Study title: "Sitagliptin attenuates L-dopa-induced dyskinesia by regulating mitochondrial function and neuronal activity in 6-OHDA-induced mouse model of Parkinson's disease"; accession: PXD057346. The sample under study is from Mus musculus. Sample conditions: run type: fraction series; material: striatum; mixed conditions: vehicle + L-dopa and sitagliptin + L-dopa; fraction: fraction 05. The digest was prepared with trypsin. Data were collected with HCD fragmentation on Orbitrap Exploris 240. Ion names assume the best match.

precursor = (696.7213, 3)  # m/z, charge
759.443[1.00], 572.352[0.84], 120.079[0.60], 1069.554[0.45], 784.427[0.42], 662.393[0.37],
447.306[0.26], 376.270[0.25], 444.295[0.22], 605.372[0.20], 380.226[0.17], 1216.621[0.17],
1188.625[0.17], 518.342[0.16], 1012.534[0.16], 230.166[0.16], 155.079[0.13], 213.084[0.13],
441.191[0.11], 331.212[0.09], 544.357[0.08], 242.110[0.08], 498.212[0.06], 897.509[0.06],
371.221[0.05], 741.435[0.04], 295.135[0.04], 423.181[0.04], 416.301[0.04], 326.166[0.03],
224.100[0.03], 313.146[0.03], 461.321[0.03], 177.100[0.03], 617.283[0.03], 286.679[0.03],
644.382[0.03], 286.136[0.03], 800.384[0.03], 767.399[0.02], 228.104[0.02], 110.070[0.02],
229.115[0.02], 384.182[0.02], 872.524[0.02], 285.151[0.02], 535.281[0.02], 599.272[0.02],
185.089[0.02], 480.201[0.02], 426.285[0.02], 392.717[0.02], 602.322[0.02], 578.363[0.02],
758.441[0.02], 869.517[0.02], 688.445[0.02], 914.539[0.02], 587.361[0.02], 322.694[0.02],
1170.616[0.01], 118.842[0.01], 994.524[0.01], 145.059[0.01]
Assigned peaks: 376.27 (y1) | 447.31 (y2) | 518.34 (y3) | 605.37 (y4) | 662.39 (y5) | 759.44 (y6) | 380.23 (y6^2) | 872.52 (y7) | 331.21 (b1) | 444.30 (b2) | 572.35 (b3) | 784.43 (b5) | 897.51 (b6) | 587.36 (y4-H2O) | 644.38 (y5-H2O) | 322.69 (y5-H2O^2) | 741.44 (y6-H2O) | 371.22 (y6-H2O^2) | 426.29 (b2-H2O) | 767.40 (b5-NH3) | 994.52 (b7-NH3) | 416.30 (a2) | 544.36 (a3) | 869.52 (a6) | 145.06 (int GS) | 155.08 (int PG) | 185.09 (int PD-CO) | 213.08 (int PD) | 224.10 (int PGS-H2O) | 229.12 (int DL) | 242.11 (int PGS) | 285.15 (int LNG) | 313.15 (int PGSA) | 326.17 (int PDL) | 384.18 (int PGSAA) | 120.08 (imm(F)) | 230.17 (whole tag)
Best match: (+229.16)-TIQPDLNGFIPGSAAK(+229.16) picked at isotope +1
Probability correct: 0.90
Runners-up: none close
Cleavages seen: 12 of 15; Measured neutral mass: 2087.142 Da (M+1 peak)